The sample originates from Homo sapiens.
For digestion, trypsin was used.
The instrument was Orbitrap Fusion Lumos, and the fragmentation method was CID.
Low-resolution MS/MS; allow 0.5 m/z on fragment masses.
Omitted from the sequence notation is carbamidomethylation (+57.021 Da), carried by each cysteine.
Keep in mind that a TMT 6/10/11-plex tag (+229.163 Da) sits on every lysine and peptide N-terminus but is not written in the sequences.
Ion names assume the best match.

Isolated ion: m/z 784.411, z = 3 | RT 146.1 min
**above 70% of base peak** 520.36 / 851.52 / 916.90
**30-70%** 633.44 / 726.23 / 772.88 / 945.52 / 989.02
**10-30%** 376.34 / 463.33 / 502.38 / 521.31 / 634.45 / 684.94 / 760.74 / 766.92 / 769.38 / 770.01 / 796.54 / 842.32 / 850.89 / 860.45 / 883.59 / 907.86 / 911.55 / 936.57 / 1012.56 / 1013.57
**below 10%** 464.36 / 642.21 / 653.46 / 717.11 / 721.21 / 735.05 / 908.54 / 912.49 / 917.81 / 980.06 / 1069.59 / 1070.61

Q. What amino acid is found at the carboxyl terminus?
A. Lysine, symbol K.

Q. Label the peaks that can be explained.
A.
ion	m/z
y1	376.34
y2	463.33
y2 M+1	464.36
y3-H2O	502.38
y3	520.36
y3 M+1	521.31
y4	633.44
y4 M+1	634.45
y10++	642.21
b3	653.46
y12++	721.21
b11-H2O++	726.23
b11++	735.05
b12-H2O++	769.38
y5	796.54
b13-H2O++	850.89
y6	883.59
b5	911.55
b5 M+1	912.49
b14++	916.90
b6	1012.56
b7	1069.59

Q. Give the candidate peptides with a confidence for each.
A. YFLEETGPNSTSYLGSK (high)